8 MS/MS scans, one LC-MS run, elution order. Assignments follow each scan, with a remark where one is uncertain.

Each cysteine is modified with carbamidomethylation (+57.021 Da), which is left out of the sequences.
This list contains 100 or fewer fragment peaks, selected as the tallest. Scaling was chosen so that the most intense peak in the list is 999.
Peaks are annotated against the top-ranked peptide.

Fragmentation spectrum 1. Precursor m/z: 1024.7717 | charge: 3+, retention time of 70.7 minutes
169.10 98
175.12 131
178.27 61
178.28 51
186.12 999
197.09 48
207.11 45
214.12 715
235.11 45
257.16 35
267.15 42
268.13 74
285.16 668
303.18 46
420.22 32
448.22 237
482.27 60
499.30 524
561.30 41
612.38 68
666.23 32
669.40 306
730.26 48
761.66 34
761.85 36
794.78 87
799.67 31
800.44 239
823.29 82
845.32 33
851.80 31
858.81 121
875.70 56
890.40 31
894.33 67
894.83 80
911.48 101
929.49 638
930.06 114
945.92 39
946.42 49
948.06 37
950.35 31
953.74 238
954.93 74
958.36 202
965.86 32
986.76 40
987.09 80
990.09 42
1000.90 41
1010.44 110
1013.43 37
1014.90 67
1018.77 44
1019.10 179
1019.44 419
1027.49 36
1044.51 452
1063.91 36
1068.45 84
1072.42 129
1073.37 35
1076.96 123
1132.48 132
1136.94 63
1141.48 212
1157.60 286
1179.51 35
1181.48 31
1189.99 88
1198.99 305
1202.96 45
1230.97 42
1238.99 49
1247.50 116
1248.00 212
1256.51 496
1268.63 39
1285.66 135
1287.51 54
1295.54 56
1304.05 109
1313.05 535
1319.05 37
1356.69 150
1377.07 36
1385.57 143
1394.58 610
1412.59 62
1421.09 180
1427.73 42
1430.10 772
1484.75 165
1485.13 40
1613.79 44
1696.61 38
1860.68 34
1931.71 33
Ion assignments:
| m/z | ion |
|---|---|
| 175.12 | y1 |
| 303.18 | y2 |
| 499.30 | y4 |
| 612.38 | y5 |
| 669.40 | y6 |
| 800.44 | y7 |
| 929.49 | y8 |
| 1044.51 | y9 |
| 1157.60 | y10 |
| 1285.66 | y11 |
| 1356.69 | y12 |
| 1427.73 | y13 |
| 1484.75 | y14 |
| 1613.79 | y15 |
| 954.93 | y17 2+ |
| 1019.44 | y18 2+ |
| 1076.96 | y19 2+ |
| 1141.48 | y20 2+ |
| 1198.99 | y21 2+ |
| 1256.51 | y22 2+ |
| 1313.05 | y23 2+ |
| 1394.58 | y24 2+ |
| 930.06 | y24 3+ |
| 1430.10 | y25 2+ |
| 953.74 | y25 3+ |
| 986.76 | y26 3+ |
| 214.12 | b2 |
| 285.16 | b3 |
| 448.22 | b4 |
| 561.30 | b5 |
| 482.27 | y4-NH3 |
| 911.48 | y8-H2O |
| 1027.49 | y9-NH3 |
| 1268.63 | y11-NH3 |
| 945.92 | y17-H2O 2+ |
| 1010.44 | y18-H2O 2+ |
| 1068.45 | y19-NH3 2+ |
| 1132.48 | y20-H2O 2+ |
| 1189.99 | y21-H2O 2+ |
| 1247.50 | y22-H2O 2+ |
| 1248.00 | y22-NH3 2+ |
| 1304.05 | y23-H2O 2+ |
| 1385.57 | y24-H2O 2+ |
| 1421.09 | y25-H2O 2+ |
| 197.09 | b2-NH3 |
| 267.15 | b3-H2O |
| 268.13 | b3-NH3 |
| 186.12 | a2 |
| 257.16 | a3 |
| 420.22 | a4 |
| 1018.77 | prec-H2O 3+ |
| 1019.10 | prec-NH3 3+ |
| 207.11 | internal AY-CO |
| 235.11 | internal AY |
| 946.42 | y17-H2O 2+ isotope |
| 987.09 | y26 3+ isotope |
Sequence: NVAYIDDEDEEQEGAAQLDEMGLPVQR and a calcium ion in place of two protons (+37.947 Da), position not fixed by the fragments - 90%
Protein match: DNA replication licensing factor MCM2 (MCM2, P29469)
Organism: Saccharomyces cerevisiae

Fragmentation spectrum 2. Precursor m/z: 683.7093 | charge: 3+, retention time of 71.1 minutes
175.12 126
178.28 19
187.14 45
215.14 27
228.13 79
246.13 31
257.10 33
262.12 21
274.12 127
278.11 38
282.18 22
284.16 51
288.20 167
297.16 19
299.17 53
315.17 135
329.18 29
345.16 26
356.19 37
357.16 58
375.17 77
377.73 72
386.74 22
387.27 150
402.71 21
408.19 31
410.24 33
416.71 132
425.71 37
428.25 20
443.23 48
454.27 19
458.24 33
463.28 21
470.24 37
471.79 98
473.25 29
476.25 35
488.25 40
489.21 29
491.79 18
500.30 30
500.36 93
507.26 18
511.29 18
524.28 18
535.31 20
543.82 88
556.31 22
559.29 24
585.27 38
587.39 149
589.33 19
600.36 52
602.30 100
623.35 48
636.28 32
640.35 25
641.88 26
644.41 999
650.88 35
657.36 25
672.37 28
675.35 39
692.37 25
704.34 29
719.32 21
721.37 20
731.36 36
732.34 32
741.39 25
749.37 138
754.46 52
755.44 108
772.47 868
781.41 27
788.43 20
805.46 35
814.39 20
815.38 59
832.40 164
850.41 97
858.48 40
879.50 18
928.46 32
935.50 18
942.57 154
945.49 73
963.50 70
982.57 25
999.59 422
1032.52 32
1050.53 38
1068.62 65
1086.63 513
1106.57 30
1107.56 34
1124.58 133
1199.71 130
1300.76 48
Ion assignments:
| m/z | ion |
|---|---|
| 175.12 | y1 |
| 288.20 | y2 |
| 387.27 | y3 |
| 500.36 | y4 |
| 587.39 | y5 |
| 644.41 | y6 |
| 772.47 | y7 |
| 386.74 | y7 2+ |
| 942.57 | y8 |
| 471.79 | y8 2+ |
| 999.59 | y9 |
| 500.30 | y9 2+ |
| 1086.63 | y10 |
| 543.82 | y10 2+ |
| 1199.71 | y11 |
| 600.36 | y11 2+ |
| 1300.76 | y12 |
| 650.88 | y12 2+ |
| 274.12 | b2 |
| 375.17 | b3 |
| 488.25 | b4 |
| 602.30 | b5 |
| 749.37 | b6 |
| 850.41 | b7 |
| 963.50 | b8 |
| 1050.53 | b9 |
| 1107.56 | b10 |
| 754.46 | y7-H2O |
| 755.44 | y7-NH3 |
| 377.73 | y7-H2O 2+ |
| 463.28 | y8-NH3 2+ |
| 982.57 | y9-NH3 |
| 491.79 | y9-NH3 2+ |
| 1068.62 | y10-H2O |
| 535.31 | y10-NH3 2+ |
| 641.88 | y12-H2O 2+ |
| 879.50 | y16-H2O 2+ |
| 357.16 | b3-H2O |
| 470.24 | b4-H2O |
| 585.27 | b5-NH3 |
| 731.36 | b6-H2O |
| 732.34 | b6-NH3 |
| 832.40 | b7-H2O |
| 945.49 | b8-H2O |
| 1032.52 | b9-H2O |
| 246.13 | a2 |
| 721.37 | a6 |
| 935.50 | a8 |
| 187.14 | internal TL-CO |
| 215.14 | internal TL |
| 228.13 | internal LN |
| 262.12 | internal NF |
| 297.16 | internal SGK[Acetyl]-H2O |
| 299.17 | internal K[Acetyl]Q |
| 315.17 | internal SGK[Acetyl] |
| 329.18 | internal TLN |
| 356.19 | internal GK[Acetyl]Q |
| 428.25 | internal LSGK[Acetyl] |
| 443.23 | internal SGK[Acetyl]Q |
| 476.25 | internal TLNF |
| 489.21 | internal CTLN |
Sequence: LCTLNFTLSGK[Acetyl]QGSLVIR - 90%
Modified residues: acetylation on K11
Calculated mass: 2048.1088 Da
Protein match: Mitochondrial morphogenesis protein SLD7 (SLD7, Q08457)
Organism: Saccharomyces cerevisiae

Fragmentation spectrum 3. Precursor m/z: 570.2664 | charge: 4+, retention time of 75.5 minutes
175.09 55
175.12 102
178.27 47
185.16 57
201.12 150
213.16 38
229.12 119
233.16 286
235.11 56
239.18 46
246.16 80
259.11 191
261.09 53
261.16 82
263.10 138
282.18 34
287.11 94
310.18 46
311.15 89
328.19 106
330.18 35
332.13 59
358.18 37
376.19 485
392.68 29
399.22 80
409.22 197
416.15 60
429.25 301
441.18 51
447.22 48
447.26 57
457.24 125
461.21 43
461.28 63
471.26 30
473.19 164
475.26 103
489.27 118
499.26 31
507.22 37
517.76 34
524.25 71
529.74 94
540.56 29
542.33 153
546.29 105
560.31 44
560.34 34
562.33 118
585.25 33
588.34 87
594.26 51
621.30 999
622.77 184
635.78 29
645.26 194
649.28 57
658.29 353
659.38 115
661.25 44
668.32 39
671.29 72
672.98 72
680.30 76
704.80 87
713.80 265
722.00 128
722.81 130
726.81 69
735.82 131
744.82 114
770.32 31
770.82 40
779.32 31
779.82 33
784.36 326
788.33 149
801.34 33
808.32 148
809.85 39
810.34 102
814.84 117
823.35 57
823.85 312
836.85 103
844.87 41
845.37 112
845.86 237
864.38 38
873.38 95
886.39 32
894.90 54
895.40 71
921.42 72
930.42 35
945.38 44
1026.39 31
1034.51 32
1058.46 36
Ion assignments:
| m/z | ion |
|---|---|
| 175.12 | y1 |
| 246.16 | y2 |
| 409.22 | y3 |
| 524.25 | y4 |
| 621.30 | y5 |
| 311.15 | y5 2+ |
| 784.36 | y6 |
| 392.68 | y6 2+ |
| 921.42 | y7 |
| 461.21 | y7 2+ |
| 1034.51 | y8 |
| 517.76 | y8 2+ |
| 594.26 | y9 2+ |
| 680.30 | y11 2+ |
| 744.82 | y12 2+ |
| 810.34 | y13 2+ |
| 540.56 | y13 3+ |
| 845.86 | y14 2+ |
| 895.40 | y15 2+ |
| 261.16 | b2 |
| 376.19 | b3 |
| 489.27 | b4 |
| 588.34 | b5 |
| 659.38 | b6 |
| 507.22 | y4-NH3 |
| 585.25 | y9-H2O 2+ |
| 635.78 | y10-H2O 2+ |
| 671.29 | y11-H2O 2+ |
| 735.82 | y12-H2O 2+ |
| 801.34 | y13-H2O 2+ |
| 836.85 | y14-H2O 2+ |
| 886.39 | y15-H2O 2+ |
| 358.18 | b3-H2O |
| 471.26 | b4-H2O |
| 233.16 | a2 |
| 461.28 | a4 |
| 560.34 | a5 |
| 185.16 | internal LV-CO |
| 201.12 | internal DL-CO |
| 213.16 | internal LV |
| 229.12 | internal DL |
| 235.11 | internal YA |
| 261.09 | internal ME |
| 263.10 | internal FD |
| 328.19 | internal DLV |
| 332.13 | internal AME |
| 399.22 | internal DLVA |
| 475.26 | internal FDLV |
Sequence: IFDLVAMEATELHYPDYAR plus an aluminium ion in place of three protons (+23.958 Da), site not determined - 90%
Protein match: DNA replication licensing factor MCM2 (MCM2, P29469)
Organism: Saccharomyces cerevisiae

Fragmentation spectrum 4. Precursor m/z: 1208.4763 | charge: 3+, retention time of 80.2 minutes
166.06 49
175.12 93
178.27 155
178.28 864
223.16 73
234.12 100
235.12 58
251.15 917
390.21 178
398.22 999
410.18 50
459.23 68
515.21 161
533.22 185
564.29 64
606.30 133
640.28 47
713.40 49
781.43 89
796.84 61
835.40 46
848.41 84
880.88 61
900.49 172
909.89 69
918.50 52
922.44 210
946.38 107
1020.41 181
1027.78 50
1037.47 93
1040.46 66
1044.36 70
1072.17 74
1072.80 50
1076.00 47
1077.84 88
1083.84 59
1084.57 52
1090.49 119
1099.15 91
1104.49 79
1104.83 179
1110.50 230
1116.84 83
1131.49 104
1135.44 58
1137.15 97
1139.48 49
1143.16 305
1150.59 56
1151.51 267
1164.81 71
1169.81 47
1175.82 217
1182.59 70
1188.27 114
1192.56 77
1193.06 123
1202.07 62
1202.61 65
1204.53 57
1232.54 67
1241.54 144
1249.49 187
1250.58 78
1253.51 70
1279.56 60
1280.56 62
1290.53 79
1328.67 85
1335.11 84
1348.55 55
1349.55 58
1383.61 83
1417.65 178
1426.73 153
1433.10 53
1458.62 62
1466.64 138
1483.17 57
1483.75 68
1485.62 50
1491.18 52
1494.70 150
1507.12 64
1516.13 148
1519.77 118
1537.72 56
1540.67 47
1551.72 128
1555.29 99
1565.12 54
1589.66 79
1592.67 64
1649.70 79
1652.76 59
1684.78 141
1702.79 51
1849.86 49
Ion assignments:
| m/z | ion |
|---|---|
| 175.12 | y1 |
| 390.21 | y3 |
| 1020.41 | y8 |
| 1135.44 | y9 |
| 1249.49 | y10 |
| 1348.55 | y11 |
| 1592.67 | y13 |
| 796.84 | y13 2+ |
| 1649.70 | y14 |
| 1290.53 | y22 2+ |
| 251.15 | b2 |
| 398.22 | b3 |
| 1044.36 | b8 |
| 459.23 | y4-H3PO4 |
| 606.30 | y5-H3PO4 |
| 835.40 | y7-H3PO4 |
| 922.44 | y8-H3PO4 |
| 1037.47 | y9-H3PO4 |
| 1151.51 | y10-H3PO4 |
| 1250.58 | y11-H3PO4 |
| 1494.70 | y13-H3PO4 |
| 1551.72 | y14-H3PO4 |
| 1652.76 | y15-H3PO4 |
| 1241.54 | y22-H3PO4 2+ |
| 564.29 | b5-H3PO4 |
| 946.38 | b8-H3PO4 |
| 1279.56 | b11-H3PO4 |
| 640.28 | b11-H3PO4 2+ |
| 1253.51 | b22-H3PO4 2+ |
| 223.16 | a2 |
| 1175.82 | prec-H3PO4 3+ |
| 235.12 | internal PH |
| 1280.56 | b11-H3PO4 isotope |
| 1349.55 | y11 isotope |
Sequence: LHFPS[Phospho]S[Phospho]SQPHVS[Phospho]NSQTGPFVNDSTQFS[Phospho]SQR - 40%; alternatively LHFPS[Phospho]S[Phospho]SQPHVSNS[Phospho]QTGPFVNDSTQFS[Phospho]SQR - 25%; alternatively LHFPS[Phospho]SS[Phospho]QPHVS[Phospho]NSQTGPFVNDSTQFS[Phospho]SQR - 15%; alternatively LHFPSS[Phospho]S[Phospho]QPHVS[Phospho]NSQTGPFVNDSTQFS[Phospho]SQR - 15%
Protein match: DNA replication licensing factor MCM6 (MCM6, P53091)
Organism: Saccharomyces cerevisiae

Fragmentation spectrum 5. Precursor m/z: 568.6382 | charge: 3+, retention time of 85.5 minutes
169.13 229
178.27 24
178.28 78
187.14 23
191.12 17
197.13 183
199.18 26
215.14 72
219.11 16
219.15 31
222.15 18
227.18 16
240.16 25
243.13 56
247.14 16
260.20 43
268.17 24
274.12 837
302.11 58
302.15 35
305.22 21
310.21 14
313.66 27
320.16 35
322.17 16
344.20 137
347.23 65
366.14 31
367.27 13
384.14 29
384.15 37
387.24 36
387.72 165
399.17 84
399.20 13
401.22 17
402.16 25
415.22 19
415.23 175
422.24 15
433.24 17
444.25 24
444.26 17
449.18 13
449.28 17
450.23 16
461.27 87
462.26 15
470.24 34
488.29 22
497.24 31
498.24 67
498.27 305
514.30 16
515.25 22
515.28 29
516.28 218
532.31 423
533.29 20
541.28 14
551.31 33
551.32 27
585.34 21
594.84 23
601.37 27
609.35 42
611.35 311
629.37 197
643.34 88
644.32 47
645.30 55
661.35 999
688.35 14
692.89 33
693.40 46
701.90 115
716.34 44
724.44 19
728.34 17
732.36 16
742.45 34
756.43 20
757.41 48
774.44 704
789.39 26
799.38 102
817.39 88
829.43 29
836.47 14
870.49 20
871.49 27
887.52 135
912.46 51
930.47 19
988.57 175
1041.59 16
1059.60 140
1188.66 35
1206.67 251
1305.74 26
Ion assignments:
| m/z | ion |
|---|---|
| 260.20 | y2 |
| 347.23 | y3 |
| 461.27 | y4 |
| 532.31 | y5 |
| 661.35 | y6 |
| 774.44 | y7 |
| 387.72 | y7 2+ |
| 887.52 | y8 |
| 444.26 | y8 2+ |
| 988.57 | y9 |
| 1059.60 | y10 |
| 1206.67 | y11 |
| 1305.74 | y12 |
| 701.90 | y13 2+ |
| 302.11 | b3 |
| 399.17 | b4 |
| 498.24 | b5 |
| 645.30 | b6 |
| 716.34 | b7 |
| 817.39 | b8 |
| 930.47 | b9 |
| 444.25 | y4-NH3 |
| 514.30 | y5-H2O |
| 515.28 | y5-NH3 |
| 643.34 | y6-H2O |
| 644.32 | y6-NH3 |
| 322.17 | y6-H2O 2+ |
| 756.43 | y7-H2O |
| 757.41 | y7-NH3 |
| 870.49 | y8-NH3 |
| 1041.59 | y10-H2O |
| 1188.66 | y11-H2O |
| 594.84 | y11-H2O 2+ |
| 692.89 | y13-H2O 2+ |
| 799.38 | b8-H2O |
| 912.46 | b9-H2O |
| 274.12 | a3 |
| 470.24 | a5 |
| 688.35 | a7 |
| 789.39 | a8 |
| 169.13 | internal PV-CO |
| 187.14 | internal TI-CO |
| 191.12 | internal FA-CO |
| 197.13 | internal PV |
| 199.18 | internal II-CO |
| 215.14 | internal TI |
| 219.11 | internal FA |
| 219.15 | internal VF-CO |
| 227.18 | internal II |
| 243.13 | internal IE |
| 247.14 | internal VF |
| 302.15 | internal GFP |
| 320.16 | internal FAT |
| 344.20 | internal FPV |
| 401.22 | internal GFPV |
| 402.16 | internal EANS |
| 415.23 | internal PVFA |
| 433.24 | internal FATI |
| 516.28 | internal PVFAT |
| 629.37 | internal PVFATI |
| 693.40 | y13-H2O 2+ isotope |
Sequence: N[Ammonia-loss]GFPVFATIIEANSIK - 70%; alternatively another sequence or form - 30%

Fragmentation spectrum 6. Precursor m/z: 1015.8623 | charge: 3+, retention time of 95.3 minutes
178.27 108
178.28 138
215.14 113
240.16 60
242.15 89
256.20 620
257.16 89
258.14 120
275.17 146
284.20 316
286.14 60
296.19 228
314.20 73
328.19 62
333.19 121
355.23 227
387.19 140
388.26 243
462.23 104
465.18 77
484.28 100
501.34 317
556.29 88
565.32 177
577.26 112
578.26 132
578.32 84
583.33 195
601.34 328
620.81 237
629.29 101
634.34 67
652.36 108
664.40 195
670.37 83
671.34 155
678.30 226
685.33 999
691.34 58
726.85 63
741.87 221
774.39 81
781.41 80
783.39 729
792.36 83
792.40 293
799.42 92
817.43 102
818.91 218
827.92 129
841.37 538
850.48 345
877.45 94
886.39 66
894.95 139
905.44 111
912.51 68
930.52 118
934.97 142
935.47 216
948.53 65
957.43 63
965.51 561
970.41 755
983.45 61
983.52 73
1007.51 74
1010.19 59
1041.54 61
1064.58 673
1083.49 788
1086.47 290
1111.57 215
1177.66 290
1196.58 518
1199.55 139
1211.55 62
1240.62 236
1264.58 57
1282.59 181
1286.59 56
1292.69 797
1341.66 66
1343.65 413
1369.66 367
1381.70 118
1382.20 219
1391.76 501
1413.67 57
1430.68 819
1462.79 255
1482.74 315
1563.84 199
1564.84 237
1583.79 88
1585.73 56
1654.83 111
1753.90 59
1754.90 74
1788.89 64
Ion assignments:
| m/z | ion |
|---|---|
| 275.17 | y2 |
| 388.26 | y3 |
| 501.34 | y4 |
| 664.40 | y5 |
| 850.48 | y6 |
| 965.51 | y7 |
| 1064.58 | y8 |
| 1177.66 | y9 |
| 1292.69 | y10 |
| 1391.76 | y11 |
| 1462.79 | y12 |
| 1563.84 | y13 |
| 1381.70 | y24 2+ |
| 284.20 | b2 |
| 355.23 | b3 |
| 484.28 | b4 |
| 983.52 | b8 |
| 1111.57 | b10 |
| 556.29 | b10 2+ |
| 1240.62 | b11 |
| 620.81 | b11 2+ |
| 1369.66 | b12 |
| 685.33 | b12 2+ |
| 1482.74 | b13 |
| 741.87 | b13 2+ |
| 1583.79 | b14 |
| 792.40 | b14 2+ |
| 1654.83 | b15 |
| 827.92 | b15 2+ |
| 1753.90 | b16 |
| 877.45 | b16 2+ |
| 934.97 | b17 2+ |
| 257.16 | y2-H2O |
| 258.14 | y2-NH3 |
| 783.39 | b14-H2O 2+ |
| 818.91 | b15-H2O 2+ |
| 256.20 | a2 |
| 1341.66 | a12 |
| 1010.19 | prec-NH3 3+ |
| 215.14 | internal LT |
| 242.15 | internal LQ |
| 286.14 | internal AVD |
| 328.19 | internal VDI |
| 387.19 | internal TAVD |
| 465.18 | internal DWY |
| 578.26 | internal DWYL |
| 935.47 | b17 2+ isotope |
| 1382.20 | y24 2+ isotope |
| 1564.84 | y13 isotope |
| 1754.90 | b16 isotope |
Sequence: K[Acetyl]IAEVDREGAEELTAVDIVDWYLLQK - 70%; alternatively [Acetyl]-KIAEVDREGAEELTAVDIVDWYLLQK - 15%
Protein match: DNA replication licensing factor MCM6 (MCM6, P53091)
Organism: Saccharomyces cerevisiae

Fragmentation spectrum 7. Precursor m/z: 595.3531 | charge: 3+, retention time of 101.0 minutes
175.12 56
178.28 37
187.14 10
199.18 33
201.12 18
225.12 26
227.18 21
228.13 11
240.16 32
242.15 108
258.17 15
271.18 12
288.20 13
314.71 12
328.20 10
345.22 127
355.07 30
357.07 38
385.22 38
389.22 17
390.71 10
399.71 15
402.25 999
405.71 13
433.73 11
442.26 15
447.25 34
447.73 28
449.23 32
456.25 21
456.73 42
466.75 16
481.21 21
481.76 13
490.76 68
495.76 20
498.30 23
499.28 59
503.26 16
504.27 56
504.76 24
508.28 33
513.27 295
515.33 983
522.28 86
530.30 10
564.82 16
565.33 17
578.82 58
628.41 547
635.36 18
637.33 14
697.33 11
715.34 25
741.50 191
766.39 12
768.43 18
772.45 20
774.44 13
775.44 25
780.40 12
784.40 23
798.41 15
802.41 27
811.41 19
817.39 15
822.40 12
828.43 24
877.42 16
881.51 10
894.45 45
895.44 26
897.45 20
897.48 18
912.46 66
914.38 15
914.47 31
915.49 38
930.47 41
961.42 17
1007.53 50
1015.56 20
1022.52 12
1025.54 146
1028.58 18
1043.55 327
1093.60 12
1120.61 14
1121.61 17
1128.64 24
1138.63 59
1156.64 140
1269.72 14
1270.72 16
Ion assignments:
| m/z | ion |
|---|---|
| 175.12 | y1 |
| 288.20 | y2 |
| 345.22 | y3 |
| 402.25 | y4 |
| 515.33 | y5 |
| 258.17 | y5 2+ |
| 628.41 | y6 |
| 314.71 | y6 2+ |
| 741.50 | y7 |
| 242.15 | b2 |
| 389.22 | b3 |
| 503.26 | b4 |
| 715.34 | b6 |
| 828.43 | b7 |
| 1043.55 | b9 |
| 522.28 | b9 2+ |
| 1156.64 | b10 |
| 578.82 | b10 2+ |
| 1269.72 | b11 |
| 635.36 | b11 2+ |
| 271.18 | y2-NH3 |
| 328.20 | y3-NH3 |
| 385.22 | y4-NH3 |
| 498.30 | y5-NH3 |
| 225.12 | b2-NH3 |
| 697.33 | b6-H2O |
| 897.45 | b8-H2O |
| 1025.54 | b9-H2O |
| 513.27 | b9-H2O 2+ |
| 1138.63 | b10-H2O |
| 1015.56 | a9 |
| 1128.64 | a10 |
| 199.18 | internal LI-CO |
| 201.12 | internal LS |
| 227.18 | internal LI |
| 228.13 | internal LGG |
| 1270.72 | b11 isotope |
Sequence: LQFNET[Dehydrated]LSKLILGGLR - 55%; alternatively LQFNE[Dehydrated]TLSKLILGGLR - 25%; alternatively another sequence or form - 20%
Protein match: Mitochondrial morphogenesis protein SLD7 (SLD7, Q08457)
Organism: Saccharomyces cerevisiae

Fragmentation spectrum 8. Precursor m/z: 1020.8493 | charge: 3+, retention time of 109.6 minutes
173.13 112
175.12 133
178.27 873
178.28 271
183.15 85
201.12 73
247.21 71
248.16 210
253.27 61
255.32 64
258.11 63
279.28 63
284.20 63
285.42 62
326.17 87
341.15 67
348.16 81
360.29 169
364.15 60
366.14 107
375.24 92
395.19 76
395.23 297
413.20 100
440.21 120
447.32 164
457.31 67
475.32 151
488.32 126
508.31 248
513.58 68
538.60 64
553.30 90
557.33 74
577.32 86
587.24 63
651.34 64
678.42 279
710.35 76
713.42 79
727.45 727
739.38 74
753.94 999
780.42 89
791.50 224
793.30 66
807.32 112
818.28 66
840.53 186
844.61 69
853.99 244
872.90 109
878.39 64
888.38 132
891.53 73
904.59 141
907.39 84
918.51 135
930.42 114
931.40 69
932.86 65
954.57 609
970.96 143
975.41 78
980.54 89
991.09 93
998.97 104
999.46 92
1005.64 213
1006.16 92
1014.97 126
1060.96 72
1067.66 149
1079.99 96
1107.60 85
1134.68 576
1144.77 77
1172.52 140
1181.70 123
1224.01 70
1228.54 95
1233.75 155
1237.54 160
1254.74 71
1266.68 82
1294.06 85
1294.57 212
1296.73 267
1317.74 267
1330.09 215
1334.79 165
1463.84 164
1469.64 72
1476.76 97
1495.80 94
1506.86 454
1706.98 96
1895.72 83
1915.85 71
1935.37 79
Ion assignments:
| m/z | ion |
|---|---|
| 248.16 | y2 |
| 395.23 | y3 |
| 508.31 | y4 |
| 678.42 | y5 |
| 791.50 | y6 |
| 904.59 | y7 |
| 1005.64 | y8 |
| 1134.68 | y9 |
| 1233.75 | y10 |
| 1334.79 | y11 |
| 1463.84 | y12 |
| 201.12 | b2 |
| 348.16 | b3 |
| 807.32 | b8 |
| 1469.64 | b14 |
| 888.38 | b9-H2O |
| 975.41 | b10-H2O |
| 173.13 | a2 |
| 364.15 | internal SFE |
Sequence: ISM[Oxidation]GSGEEVSFESLQETVETLLK[Acetyl]LFTK - 90%
Modified residues: oxidation on M3 and acetylation on K23
Calculated mass: 3059.5261 Da
Protein match: Mitochondrial morphogenesis protein SLD7 (SLD7, Q08457)
Organism: Saccharomyces cerevisiae

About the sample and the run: Taxon: Saccharomyces cerevisiae. Crosslinking mass spectrometry was used to check the 3D organisation of the phosphorylated MCM2-7 double hexamer bound to Sld3-Sld7, especially the flexible Sld3/7 regions, in support of cryo-EM models. A single BS3-crosslinked preparation was digested and fractionated by size exclusion chromatography, and each fraction was analysed by LC-MS/MS, with some fractions injected twice. Digestion was done with trypsin. The spectra were recorded on Orbitrap Fusion Lumos.